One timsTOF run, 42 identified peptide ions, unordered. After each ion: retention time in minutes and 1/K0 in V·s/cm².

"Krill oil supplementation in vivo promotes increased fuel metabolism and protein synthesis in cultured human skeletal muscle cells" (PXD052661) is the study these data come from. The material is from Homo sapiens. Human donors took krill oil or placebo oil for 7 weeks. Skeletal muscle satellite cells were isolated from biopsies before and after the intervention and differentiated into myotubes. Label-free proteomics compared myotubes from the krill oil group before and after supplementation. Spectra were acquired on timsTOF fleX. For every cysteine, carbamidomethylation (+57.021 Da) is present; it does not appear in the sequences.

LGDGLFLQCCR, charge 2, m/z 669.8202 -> 1/K0 0.869, RT 29.7 min
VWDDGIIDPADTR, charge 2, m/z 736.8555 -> 1/K0 0.910, RT 31.3 min
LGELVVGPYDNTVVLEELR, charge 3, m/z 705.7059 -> 1/K0 0.876, RT 49.5 min
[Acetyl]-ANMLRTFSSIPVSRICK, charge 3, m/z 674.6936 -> 1/K0 0.859, RT 44.1 min
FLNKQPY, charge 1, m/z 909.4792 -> 1/K0 1.253, RT 14.5 min
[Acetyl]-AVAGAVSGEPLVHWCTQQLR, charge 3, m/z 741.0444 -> 1/K0 0.895, RT 41.0 min
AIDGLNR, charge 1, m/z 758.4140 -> 1/K0 1.151, RT 10.7 min
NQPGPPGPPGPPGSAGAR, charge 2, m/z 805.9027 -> 1/K0 0.918, RT 15.0 min
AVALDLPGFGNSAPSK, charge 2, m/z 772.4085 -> 1/K0 0.943, RT 37.0 min
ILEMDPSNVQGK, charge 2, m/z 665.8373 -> 1/K0 0.868, RT 21.3 min
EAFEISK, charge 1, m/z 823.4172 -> 1/K0 1.185, RT 15.0 min
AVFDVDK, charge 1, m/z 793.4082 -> 1/K0 1.172, RT 16.3 min
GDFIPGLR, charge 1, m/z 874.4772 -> 1/K0 1.241, RT 28.1 min
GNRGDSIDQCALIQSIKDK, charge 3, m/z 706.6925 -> 1/K0 0.878, RT 23.6 min
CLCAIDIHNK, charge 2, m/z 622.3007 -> 1/K0 0.859, RT 15.1 min
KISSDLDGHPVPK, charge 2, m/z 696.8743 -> 1/K0 0.895, RT 10.6 min
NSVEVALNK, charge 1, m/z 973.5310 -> 1/K0 1.271, RT 14.0 min
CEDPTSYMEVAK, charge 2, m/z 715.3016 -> 1/K0 0.912, RT 22.7 min
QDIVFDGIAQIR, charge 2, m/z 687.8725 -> 1/K0 0.888, RT 37.3 min
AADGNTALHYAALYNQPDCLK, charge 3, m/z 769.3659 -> 1/K0 0.924, RT 27.9 min
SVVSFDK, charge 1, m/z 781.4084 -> 1/K0 1.167, RT 14.4 min
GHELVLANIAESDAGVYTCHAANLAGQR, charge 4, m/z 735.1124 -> 1/K0 0.886, RT 34.1 min
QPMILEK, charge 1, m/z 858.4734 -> 1/K0 1.222, RT 15.5 min
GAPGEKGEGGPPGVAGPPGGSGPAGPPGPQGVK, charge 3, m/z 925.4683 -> 1/K0 0.886, RT 19.2 min
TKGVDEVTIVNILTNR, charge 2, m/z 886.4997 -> 1/K0 0.997, RT 38.0 min
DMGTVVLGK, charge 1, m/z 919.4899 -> 1/K0 1.269, RT 22.3 min
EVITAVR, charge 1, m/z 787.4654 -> 1/K0 1.169, RT 12.6 min
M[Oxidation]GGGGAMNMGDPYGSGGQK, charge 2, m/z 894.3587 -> 1/K0 0.967, RT 15.8 min
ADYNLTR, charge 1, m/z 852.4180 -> 1/K0 1.193, RT 11.0 min
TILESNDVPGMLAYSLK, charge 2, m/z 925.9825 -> 1/K0 1.029, RT 43.8 min
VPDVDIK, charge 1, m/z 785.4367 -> 1/K0 1.140, RT 16.1 min
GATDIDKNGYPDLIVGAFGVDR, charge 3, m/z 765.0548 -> 1/K0 0.954, RT 42.1 min
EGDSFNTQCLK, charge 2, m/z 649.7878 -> 1/K0 0.863, RT 16.0 min
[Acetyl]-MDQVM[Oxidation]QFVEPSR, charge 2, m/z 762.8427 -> 1/K0 0.911, RT 53.5 min
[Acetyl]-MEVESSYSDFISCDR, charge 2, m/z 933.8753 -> 1/K0 1.043, RT 43.3 min
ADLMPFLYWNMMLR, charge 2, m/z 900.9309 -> 1/K0 1.002, RT 60.8 min
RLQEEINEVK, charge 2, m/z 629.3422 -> 1/K0 0.857, RT 11.9 min
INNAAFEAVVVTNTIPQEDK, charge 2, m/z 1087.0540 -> 1/K0 1.100, RT 36.8 min
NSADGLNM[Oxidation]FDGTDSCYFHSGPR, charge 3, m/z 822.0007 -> 1/K0 0.909, RT 26.5 min
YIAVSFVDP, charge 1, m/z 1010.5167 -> 1/K0 1.269, RT 41.2 min
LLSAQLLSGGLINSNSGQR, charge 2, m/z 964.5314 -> 1/K0 1.044, RT 40.1 min
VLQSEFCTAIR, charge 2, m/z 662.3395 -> 1/K0 0.864, RT 24.8 min